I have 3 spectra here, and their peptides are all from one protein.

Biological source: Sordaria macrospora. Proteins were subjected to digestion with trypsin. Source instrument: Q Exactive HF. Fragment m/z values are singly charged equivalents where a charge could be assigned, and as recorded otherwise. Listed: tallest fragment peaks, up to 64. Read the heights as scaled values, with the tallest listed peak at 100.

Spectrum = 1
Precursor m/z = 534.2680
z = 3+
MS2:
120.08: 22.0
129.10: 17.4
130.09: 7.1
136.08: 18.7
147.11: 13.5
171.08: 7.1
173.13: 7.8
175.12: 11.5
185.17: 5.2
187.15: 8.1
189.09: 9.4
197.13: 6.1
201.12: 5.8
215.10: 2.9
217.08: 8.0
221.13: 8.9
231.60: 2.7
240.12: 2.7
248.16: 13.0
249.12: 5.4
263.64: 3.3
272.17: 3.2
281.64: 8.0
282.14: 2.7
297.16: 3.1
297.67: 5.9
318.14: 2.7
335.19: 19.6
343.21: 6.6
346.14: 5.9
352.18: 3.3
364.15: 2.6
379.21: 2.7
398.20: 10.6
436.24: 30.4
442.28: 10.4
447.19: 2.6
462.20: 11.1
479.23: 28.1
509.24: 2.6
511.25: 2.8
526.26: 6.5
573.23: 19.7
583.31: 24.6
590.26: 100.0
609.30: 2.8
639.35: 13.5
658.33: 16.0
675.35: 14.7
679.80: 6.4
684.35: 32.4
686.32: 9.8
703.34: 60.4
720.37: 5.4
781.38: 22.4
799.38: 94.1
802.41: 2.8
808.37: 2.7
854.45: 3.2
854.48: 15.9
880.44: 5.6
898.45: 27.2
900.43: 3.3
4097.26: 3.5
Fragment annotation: 120.08 [immonium F], 129.10 [y1-H2O], 130.09 [y1-NH3], 147.11 [y1], 171.08 [int. TS-H2O], 189.09 [int. TS], 215.10 [int. VD], 217.08 [int. DT], 221.13 [int. TF-CO], 231.60 [b4^2], 248.16 [y2], 249.12 [int. TF], 297.16 [b3-H2O], 335.19 [y3], 346.14 [int. DTF-H2O], 352.18 [b6^2], 364.15 [int. DTF], 398.20 [b4-CH4SO], 436.24 [y4], 462.20 [b4], 526.26 [b5-CH4SO], 573.23 [b5-NH3], 583.31 [y5], 590.26 [b5], 639.35 [b6-CH4SO], 675.35 [a6], 684.35 [y6], 686.32 [b6-NH3], 703.34 [b6], 781.38 [y7-H2O], 799.38 [y7], 802.41 [b7], 880.44 [y8-H2O], 898.45 [y8]
Potential peptides:
#1 KGEM(+15.99)QLVDTFTSTK 99%

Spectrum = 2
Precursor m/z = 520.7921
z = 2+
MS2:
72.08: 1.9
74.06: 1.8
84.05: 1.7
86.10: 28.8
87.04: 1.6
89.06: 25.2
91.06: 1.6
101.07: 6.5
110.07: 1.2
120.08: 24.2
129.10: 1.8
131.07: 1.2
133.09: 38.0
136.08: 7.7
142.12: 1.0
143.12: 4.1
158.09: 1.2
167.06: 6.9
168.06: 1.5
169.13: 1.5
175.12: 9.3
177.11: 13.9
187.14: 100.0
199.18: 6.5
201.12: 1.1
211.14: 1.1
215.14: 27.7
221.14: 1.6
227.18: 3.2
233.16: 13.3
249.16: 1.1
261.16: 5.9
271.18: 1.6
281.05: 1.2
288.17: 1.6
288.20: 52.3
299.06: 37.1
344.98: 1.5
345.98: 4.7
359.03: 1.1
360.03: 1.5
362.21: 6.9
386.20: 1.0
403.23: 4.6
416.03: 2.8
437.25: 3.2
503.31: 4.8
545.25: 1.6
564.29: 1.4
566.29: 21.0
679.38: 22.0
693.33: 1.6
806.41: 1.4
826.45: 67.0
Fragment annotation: 74.06 [a1], 86.10 [immonium L/I], 120.08 [immonium F], 136.08 [immonium Y], 158.09 [y1-NH3], 175.12 [y1], 187.14 [a2], 215.14 [b2], 233.16 [int. LF-CO], 261.16 [int. LF], 271.18 [y2-NH3], 288.20 [y2], 362.21 [b3], 386.20 [y3-NH3], 403.23 [y3], 566.29 [y4], 679.38 [y5], 826.45 [y6]
Potential peptides:
#1 TLFLYDLR 99%

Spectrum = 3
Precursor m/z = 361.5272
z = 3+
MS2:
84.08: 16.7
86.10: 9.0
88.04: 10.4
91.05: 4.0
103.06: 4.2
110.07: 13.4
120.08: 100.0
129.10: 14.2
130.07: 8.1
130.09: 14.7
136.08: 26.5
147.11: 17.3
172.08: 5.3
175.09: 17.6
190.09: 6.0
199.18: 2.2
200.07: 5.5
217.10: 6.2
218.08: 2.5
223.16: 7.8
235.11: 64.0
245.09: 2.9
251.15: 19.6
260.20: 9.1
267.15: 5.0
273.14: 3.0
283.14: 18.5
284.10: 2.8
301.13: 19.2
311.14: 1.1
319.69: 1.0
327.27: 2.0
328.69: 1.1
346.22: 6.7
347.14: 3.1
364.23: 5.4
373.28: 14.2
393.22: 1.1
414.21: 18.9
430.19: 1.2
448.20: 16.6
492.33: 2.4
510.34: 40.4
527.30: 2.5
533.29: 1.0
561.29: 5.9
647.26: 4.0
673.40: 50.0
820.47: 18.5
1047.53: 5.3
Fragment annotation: 84.08 [immonium K-NH3], 86.10 [immonium L/I], 88.04 [a1], 110.07 [immonium H], 120.08 [immonium F], 129.10 [y1-H2O], 130.09 [y1-NH3], 136.08 [immonium Y], 147.11 [y1], 223.16 [int. HL-CO], 235.11 [a2], 245.09 [b2-H2O], 251.15 [int. HL], 260.20 [y2], 273.14 [int. YH-CO], 283.14 [int. FY-CO], 301.13 [int. YH], 311.14 [int. FY], 328.69 [y5-NH3^2], 364.23 [int. HLL], 373.28 [y3], 414.21 [int. YHL], 448.20 [int. FYH], 492.33 [y4-H2O], 510.34 [y4], 527.30 [int. YHLL], 561.29 [int. FYHL], 673.40 [y5], 820.47 [y6]
Potential peptides:
#1 DFFYHLLK 99%

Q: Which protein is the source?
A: Uncharacterized protein (SMACR_05894, A0A8S8ZXQ6).

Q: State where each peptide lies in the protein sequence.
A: DFFYHLLK (366-373), TLFLYDLR (570-577), KGEMQLVDTFTSTK (600-613).

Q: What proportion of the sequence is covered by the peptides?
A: Covered: 30 of 626 residues = 5%.